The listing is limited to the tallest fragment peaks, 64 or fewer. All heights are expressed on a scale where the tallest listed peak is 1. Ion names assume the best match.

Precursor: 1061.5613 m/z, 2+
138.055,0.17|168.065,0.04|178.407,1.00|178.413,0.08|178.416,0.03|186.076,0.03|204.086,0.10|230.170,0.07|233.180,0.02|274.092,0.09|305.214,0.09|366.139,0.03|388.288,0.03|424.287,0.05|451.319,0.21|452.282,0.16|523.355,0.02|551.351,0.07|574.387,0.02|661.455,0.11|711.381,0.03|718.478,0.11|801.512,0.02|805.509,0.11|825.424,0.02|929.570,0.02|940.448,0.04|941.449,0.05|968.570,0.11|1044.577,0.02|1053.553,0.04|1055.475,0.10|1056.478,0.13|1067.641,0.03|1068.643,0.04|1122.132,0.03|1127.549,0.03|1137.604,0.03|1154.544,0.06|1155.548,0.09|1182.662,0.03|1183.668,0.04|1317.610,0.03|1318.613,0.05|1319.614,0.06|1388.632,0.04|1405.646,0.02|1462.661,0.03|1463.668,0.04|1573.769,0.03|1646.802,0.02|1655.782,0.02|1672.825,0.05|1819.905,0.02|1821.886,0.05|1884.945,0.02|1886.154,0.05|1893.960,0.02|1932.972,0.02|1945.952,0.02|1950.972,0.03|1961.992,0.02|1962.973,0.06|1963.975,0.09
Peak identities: 451.32: y1 +K(tmtpro), 661.46: y3 +PL, 718.48: y4 +G, 805.51: y5 +S, 968.57: y6 +Y, 1067.64: y7 +V, 1182.66: y8 +D, 452.28: b1 +(tmtpro)-F, 551.35: b2 +V, 711.38: b3 +C(cam), 825.42: b4 +N, 940.45: b5 +D, 1055.48: b6 +D, 1154.54: b7 +V, 1317.61: b8 +Y, 424.29: a1, 523.36: a2, 305.21: whole tag, 1056.48: b6 isotope, 1183.67: y8 isotope, 1318.61: b8 isotope, 1319.61: b8 2nd isotope
Best candidate: (tmtpro)-FVC(cam)NDDVYSGPLK(tmtpro) (99%)
PTMs: a TMTpro tag on the N-terminus, carbamidomethylation on C3 and a TMTpro tag on K13; Chemical formula: C83[13C]14H150N18[15N]4O28S; Matched intensity: 38%; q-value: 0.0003; Protein match: Cation-independent mannose-6-phosphate receptor (IGF2R, P11717); Position in protein: 1040-1052; Protein's organism: Homo sapiens

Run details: Sample from Homo sapiens. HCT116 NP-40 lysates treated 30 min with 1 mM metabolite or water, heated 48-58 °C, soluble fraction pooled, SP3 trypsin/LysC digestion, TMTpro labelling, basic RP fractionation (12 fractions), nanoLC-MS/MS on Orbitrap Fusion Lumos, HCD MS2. Experimental condition: strain: HCT116; material: cell lysate; extract: soluble fraction after 48-58 °C heat gradient; multiplexed treatments: water control, O-acetyl-ADP-ribose, ADP-ribose, nicotinamide, NAD, AMP (1 mM each). The peptides result from digestion with trypsin. Instrument = Orbitrap Fusion Lumos; fragmentation = HCD.